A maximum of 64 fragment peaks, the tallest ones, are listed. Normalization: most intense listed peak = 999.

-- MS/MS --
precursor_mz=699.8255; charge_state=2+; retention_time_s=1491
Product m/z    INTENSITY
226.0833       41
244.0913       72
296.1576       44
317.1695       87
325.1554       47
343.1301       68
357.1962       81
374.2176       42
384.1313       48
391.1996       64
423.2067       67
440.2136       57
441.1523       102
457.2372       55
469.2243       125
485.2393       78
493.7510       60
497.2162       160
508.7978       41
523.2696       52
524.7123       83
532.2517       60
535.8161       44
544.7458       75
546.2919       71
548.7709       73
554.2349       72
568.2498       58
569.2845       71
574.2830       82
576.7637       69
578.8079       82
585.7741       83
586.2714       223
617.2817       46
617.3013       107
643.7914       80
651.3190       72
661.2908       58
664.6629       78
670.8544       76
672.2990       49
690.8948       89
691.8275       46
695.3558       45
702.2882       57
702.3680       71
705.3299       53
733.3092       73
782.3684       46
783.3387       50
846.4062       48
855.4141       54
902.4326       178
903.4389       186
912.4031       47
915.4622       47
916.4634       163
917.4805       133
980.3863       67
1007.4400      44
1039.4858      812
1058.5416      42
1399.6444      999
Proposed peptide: LDMHGLDQDQAR (near certain, 99%)
PTMs: none
Formula: C56H91N19O21S
Calculated mass: 1397.6358 Da
Cleavages seen: 6 of 11
Explained peaks: {"325.1554": "b6-18^2+", "374.2176": "y3", "384.1313": "internal DMH", "423.2067": "y7^2+", "441.1523": "internal DMHG", "469.2243": "a4", "497.2162": "b4", "554.2349": "b5", "568.2498": "b10-18^2+", "576.7637": "y10-18^2+", "585.7741": "y10^2+", "617.3013": "y5", "902.4326": "y8", "903.4389": "y8 isotope", "1007.4400": "b9-18", "1039.4858": "y9"}

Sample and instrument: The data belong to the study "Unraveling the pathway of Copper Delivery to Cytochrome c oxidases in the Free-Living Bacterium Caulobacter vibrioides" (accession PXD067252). The sample was taken from Caulobacter vibrioides NA1000. Sample details: strain: NA1000; material: whole cells. Digestion: trypsin. Data acquired on timsTOF Pro.